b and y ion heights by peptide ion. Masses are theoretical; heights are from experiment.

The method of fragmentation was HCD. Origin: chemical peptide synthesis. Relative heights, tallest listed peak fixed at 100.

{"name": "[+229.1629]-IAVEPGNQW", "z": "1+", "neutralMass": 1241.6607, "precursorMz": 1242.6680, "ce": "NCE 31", "peaks": [[333.156, 2, "y(2)"], [343.254, 20, "b(1)"], [414.291, 42, "b(2)"], [513.360, 47, "b(3)"], [601.273, 34, "y(5)"], [642.402, 100, "b(4)"], [730.315, 2, "y(6)"], [739.455, 4, "b(5)"], [796.477, 4, "b(6)"], [910.520, 10, "b(7)"], [1038.578, 7, "b(8)"]]}

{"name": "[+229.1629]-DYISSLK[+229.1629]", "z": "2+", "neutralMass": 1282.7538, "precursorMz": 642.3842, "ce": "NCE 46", "peaks": [[345.197, 100, "b(1)"], [376.276, 23, "y(1)"], [489.360, 8, "y(2)"], [508.260, 46, "b(2)"], [576.392, 7, "y(3)"], [621.345, 14, "b(3)"], [663.424, 9, "y(4)"], [708.377, 9, "b(4)"], [776.508, 2, "y(5)"], [795.409, 4, "b(5)"], [939.571, 1, "y(6)"]]}

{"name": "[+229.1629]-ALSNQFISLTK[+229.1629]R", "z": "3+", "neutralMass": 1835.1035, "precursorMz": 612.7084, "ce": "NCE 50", "peaks": [[175.119, 51, "y(1)"], [266.692, 1, "y(2)^2"], [301.207, 100, "b(1)"], [414.291, 80, "b(2)"], [417.274, 2, "y(5)^2"], [473.816, 1, "y(6)^2"], [501.323, 56, "b(3)"], [532.377, 4, "y(2)"], [547.350, 1, "y(7)^2"], [615.366, 58, "b(4)"], [743.425, 43, "b(5)"], [746.509, 4, "y(4)"], [833.541, 14, "y(5)"], [890.493, 10, "b(6)"], [946.625, 6, "y(6)"], [1003.577, 2, "b(7)"], [1090.609, 1, "b(8)"], [1093.693, 4, "y(7)"], [1335.795, 1, "y(9)"]]}

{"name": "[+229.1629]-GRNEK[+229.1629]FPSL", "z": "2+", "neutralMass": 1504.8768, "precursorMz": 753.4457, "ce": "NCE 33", "peaks": [[219.134, 4, "y(2)"], [287.192, 2, "b(1)"], [316.187, 23, "y(3)"], [443.293, 15, "b(2)"], [463.255, 6, "y(4)"], [522.322, 35, "b(5)^2"], [557.336, 7, "b(3)"], [595.856, 100, "b(6)^2"], [610.353, 3, "y(8)^2"], [644.382, 18, "b(7)^2"], [686.378, 32, "b(4)"], [687.898, 50, "b(8)^2"], [820.513, 21, "y(5)"], [949.556, 4, "y(6)"], [1043.636, 5, "b(5)"], [1063.599, 9, "y(7)"], [1190.705, 9, "b(6)"]]}

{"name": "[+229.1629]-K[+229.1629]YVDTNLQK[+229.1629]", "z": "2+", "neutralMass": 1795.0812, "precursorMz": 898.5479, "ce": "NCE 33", "peaks": [[376.276, 60, "y(1)"], [482.797, 6, "b(4)^2"], [504.334, 31, "y(2)"], [587.428, 58, "b(1)"], [590.342, 10, "b(6)^2"], [617.418, 15, "y(3)"], [646.884, 6, "b(7)^2"], [710.914, 12, "b(8)^2"], [731.461, 13, "y(4)"], [750.491, 16, "b(2)"], [832.509, 94, "y(5)"], [849.560, 19, "b(3)"], [947.536, 22, "y(6)"], [964.587, 100, "b(4)"], [1046.604, 14, "y(7)"], [1179.677, 15, "b(6)"], [1209.668, 29, "y(8)"], [1292.761, 15, "b(7)"], [1420.820, 20, "b(8)"]]}

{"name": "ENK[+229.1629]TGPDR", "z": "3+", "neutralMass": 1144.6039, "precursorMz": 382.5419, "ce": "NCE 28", "peaks": [[175.119, 100, "y(1)"], [194.103, 29, "y(3)^2"], [222.614, 5, "y(4)^2"], [244.093, 3, "b(2)"], [290.146, 17, "y(2)"], [387.199, 90, "y(3)"], [444.220, 99, "y(4)"], [451.766, 56, "y(6)^2"], [508.788, 27, "y(7)^2"], [545.268, 56, "y(5)"], [601.351, 6, "b(3)"]]}

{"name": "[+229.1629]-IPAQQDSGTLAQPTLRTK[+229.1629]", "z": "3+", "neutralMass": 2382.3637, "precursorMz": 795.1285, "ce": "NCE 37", "peaks": [[343.254, 100, "b(1)"], [373.758, 1, "y(4)^2"], [376.276, 9, "y(1)"], [440.307, 3, "b(2)"], [472.808, 12, "y(6)^2"], [477.323, 10, "y(2)"], [511.344, 10, "b(3)"], [536.837, 6, "y(7)^2"], [572.356, 8, "y(8)^2"], [628.898, 6, "y(9)^2"], [633.424, 3, "y(3)"], [639.403, 12, "b(4)"], [679.422, 5, "y(10)^2"], [707.933, 8, "y(11)^2"], [746.509, 3, "y(4)"], [751.449, 39, "y(12)^2"], [767.461, 4, "b(5)"], [808.962, 14, "y(13)^2"], [847.556, 2, "y(5)"], [872.991, 13, "y(14)^2"], [882.488, 11, "b(6)"], [937.021, 11, "y(15)^2"], [944.609, 43, "y(6)"], [969.520, 4, "b(7)"], [972.539, 12, "y(16)^2"], [1004.555, 1, "b(17)^2"], [1021.066, 92, "y(17)^2"], [1026.542, 3, "b(8)"], [1072.668, 13, "y(7)"], [1127.589, 7, "b(9)"], [1143.705, 19, "y(8)"], [1240.673, 3, "b(10)"], [1256.789, 8, "y(9)"], [1311.711, 4, "b(11)"], [1357.836, 3, "y(10)"], [1414.858, 6, "y(11)"], [1439.769, 2, "b(12)"], [1501.890, 10, "y(12)"], [1616.917, 7, "y(13)"], [1744.975, 4, "y(14)"]]}

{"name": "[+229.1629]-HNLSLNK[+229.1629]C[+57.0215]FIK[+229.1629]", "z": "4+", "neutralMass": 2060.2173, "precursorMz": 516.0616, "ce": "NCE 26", "peaks": [[241.140, 39, "b(2)^2"], [245.184, 4, "y(2)^2"], [297.682, 46, "b(3)^2"], [341.198, 54, "b(4)^2"], [367.229, 25, "b(1)"], [376.276, 79, "y(1)"], [397.740, 7, "b(5)^2"], [398.733, 7, "y(4)^2"], [422.596, 57, "b(7)^3"], [423.258, 11, "y(6)^3"], [454.761, 11, "b(6)^2"], [475.939, 29, "b(8)^3"], [481.272, 29, "b(2)"], [489.360, 68, "y(2)"], [524.962, 7, "b(9)^3"], [577.362, 43, "y(5)^2"], [594.356, 11, "b(3)"], [633.390, 21, "b(7)^2"], [634.383, 100, "y(6)^2"], [636.428, 32, "y(3)"], [681.388, 18, "b(4)"], [690.926, 43, "y(7)^2"], [713.405, 4, "b(8)^2"], [734.442, 68, "y(8)^2"], [786.940, 7, "b(9)^2"], [794.472, 7, "b(5)"], [796.459, 29, "y(4)"]]}

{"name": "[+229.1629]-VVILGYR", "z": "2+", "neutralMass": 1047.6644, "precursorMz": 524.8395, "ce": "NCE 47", "peaks": [[175.119, 78, "y(1)"], [329.239, 72, "b(1)"], [338.182, 8, "y(2)"], [395.204, 14, "y(3)"], [428.307, 100, "b(2)"], [508.288, 10, "y(4)"], [541.391, 63, "b(3)"], [621.372, 9, "y(5)"], [654.475, 15, "b(4)"], [711.497, 14, "b(5)"], [720.440, 17, "y(6)"], [874.560, 3, "b(6)"]]}

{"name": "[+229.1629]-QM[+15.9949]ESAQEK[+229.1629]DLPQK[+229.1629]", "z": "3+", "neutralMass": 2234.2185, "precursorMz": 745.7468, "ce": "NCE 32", "peaks": [[301.197, 3, "y(3)^2"], [358.229, 28, "b(1)"], [376.276, 20, "y(1)"], [504.334, 7, "y(2)"], [505.264, 4, "b(2)"], [593.882, 32, "y(6)^2"], [601.387, 85, "y(3)"], [634.307, 7, "b(3)"], [658.403, 11, "y(7)^2"], [703.871, 13, "b(8)^2"], [714.471, 71, "y(4)"], [721.339, 2, "b(4)"], [722.432, 10, "y(8)^2"], [757.951, 15, "y(9)^2"], [761.385, 100, "b(9)^2"], [792.376, 3, "b(5)"], [801.467, 20, "y(10)^2"], [817.927, 40, "b(10)^2"], [829.498, 15, "y(5)"], [865.988, 15, "y(11)^2"], [920.435, 5, "b(6)"], [930.482, 9, "b(12)^2"], [939.506, 14, "y(12)^2"], [1049.477, 7, "b(7)"], [1186.756, 3, "y(6)"], [1521.762, 3, "b(9)"]]}

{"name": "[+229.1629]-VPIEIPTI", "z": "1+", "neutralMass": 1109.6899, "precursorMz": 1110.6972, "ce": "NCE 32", "peaks": [[233.150, 2, "y(2)"], [329.239, 79, "b(1)"], [330.202, 18, "y(3)"], [426.291, 5, "b(2)"], [443.286, 3, "y(4)"], [539.375, 12, "b(3)"], [668.418, 100, "b(4)"], [781.502, 48, "b(5)"], [782.466, 5, "y(7)"], [878.555, 1, "b(6)"], [979.603, 1, "b(7)"]]}